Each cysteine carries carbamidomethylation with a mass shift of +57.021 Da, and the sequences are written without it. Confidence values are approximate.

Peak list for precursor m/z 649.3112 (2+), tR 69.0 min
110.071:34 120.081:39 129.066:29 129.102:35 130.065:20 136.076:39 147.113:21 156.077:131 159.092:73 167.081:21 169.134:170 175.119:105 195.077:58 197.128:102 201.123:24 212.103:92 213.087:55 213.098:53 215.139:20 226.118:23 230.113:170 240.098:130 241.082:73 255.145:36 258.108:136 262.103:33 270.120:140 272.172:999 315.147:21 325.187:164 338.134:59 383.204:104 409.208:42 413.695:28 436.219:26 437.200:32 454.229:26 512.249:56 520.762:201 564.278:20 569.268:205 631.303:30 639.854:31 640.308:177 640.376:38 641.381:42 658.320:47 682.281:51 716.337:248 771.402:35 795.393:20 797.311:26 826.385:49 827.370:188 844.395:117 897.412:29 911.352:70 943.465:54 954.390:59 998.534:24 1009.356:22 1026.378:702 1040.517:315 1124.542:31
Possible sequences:
* QEPVQFGEIGGH (prob. 99%)
Modified residues: none
Molecular formula: C57H84N16O19
Theoretical neutral mass: 1296.6099 Da
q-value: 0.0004
Protein match: Target of Nesh-SH3 (ABI3BP, Q7Z7G0)
Taxon: Homo sapiens
Measured neutral mass: 1296.608 Da
Order not shown by the fragments: Q1-E2
Fragment ions:
ion	m/z
H immonium	110.07
F immonium	120.08
y1	156.08
int. PV-CO	169.13
int. PV	197.13
y2	213.10
a2	230.11
b2-H2O	240.10
b2-NH3	241.08
b2	258.11
y3	270.12
int. PVQ	325.19
b3-NH3	338.13
y4	383.20
y8-H2O++	413.70
b4-H2O	436.22
b4-NH3	437.20
b4	454.23
y5	512.25
y10++	520.76
b5-H2O	564.28
y6	569.27
prec-H2O++	640.31
int. PVQFGE	658.32
y7	716.34
y8-H2O	826.39
y8-NH3	827.37
y8	844.40
b8-H2O	897.41
y9	943.47
y10	1040.52
b11-H2O	1124.54

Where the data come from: Organism: Homo sapiens. Recorded for this sample: material: intervertebral disc; extract: 4M guanidine hydrochloride extract, tryptic peptides; fraction: high pH reversed-phase fraction 2. The digest was prepared with trypsin. Instrument: Orbitrap Fusion Lumos, HCD.